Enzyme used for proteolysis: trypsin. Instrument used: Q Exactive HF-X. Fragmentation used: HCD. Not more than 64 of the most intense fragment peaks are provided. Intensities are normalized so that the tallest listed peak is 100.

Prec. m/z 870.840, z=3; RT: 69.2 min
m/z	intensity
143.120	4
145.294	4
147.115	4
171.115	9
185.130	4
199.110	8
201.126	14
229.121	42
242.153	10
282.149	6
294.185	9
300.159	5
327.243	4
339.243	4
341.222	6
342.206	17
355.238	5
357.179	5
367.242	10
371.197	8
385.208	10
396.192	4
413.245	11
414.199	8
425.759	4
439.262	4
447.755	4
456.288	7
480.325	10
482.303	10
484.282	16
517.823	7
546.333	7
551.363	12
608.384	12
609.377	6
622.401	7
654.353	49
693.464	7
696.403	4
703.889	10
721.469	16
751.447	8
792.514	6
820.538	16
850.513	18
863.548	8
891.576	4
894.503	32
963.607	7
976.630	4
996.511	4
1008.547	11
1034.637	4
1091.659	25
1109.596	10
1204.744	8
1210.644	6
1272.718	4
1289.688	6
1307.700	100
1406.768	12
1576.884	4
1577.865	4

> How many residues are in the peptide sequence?
The peptide has 26 residues.

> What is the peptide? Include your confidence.
  VELAAPLGVLAGIVPTTNPTSTTIFK (prob. 99%)

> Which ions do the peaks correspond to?
* 143.120 = int LG-CO
* 147.115 = y1
* 171.115 = int LG
* 185.130 = int LA
* 199.110 = int PT
* 201.126 = a2
* 229.121 = b2
* 242.153 = int LAG
* 282.149 = int PTT-H2O
* 294.185 = y2
* 300.159 = int PTT
* 341.222 = int GVLA
* 342.206 = b3
* 355.238 = int LAGI
* 413.245 = b4
* 447.755 = y8(2+)
* 456.288 = a5
* 480.325 = int PLGVL
* 484.282 = b5
* 551.363 = int PLGVLA
* 654.353 = y12(2+)
* 696.403 = y6
* 703.889 = y13(2+)
* 751.447 = b8
* 850.513 = b9
* 894.503 = y8
* 963.607 = b10
* 1008.547 = y9
* 1034.637 = b11
* 1091.659 = b12
* 1109.596 = y10
* 1204.744 = b13
* 1210.644 = y11
* 1289.688 = y12-H2O
* 1307.700 = y12
* 1406.768 = y13
* 1576.884 = y15

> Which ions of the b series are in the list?
b2, b3, b4, b5, b8, b9, b10, b11, b12 and b13.

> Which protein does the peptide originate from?
Aldehyde-alcohol dehydrogenase (adhE, A0AB35G039, Leuconostoc gelidum), residues 119 to 144.

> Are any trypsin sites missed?
None present.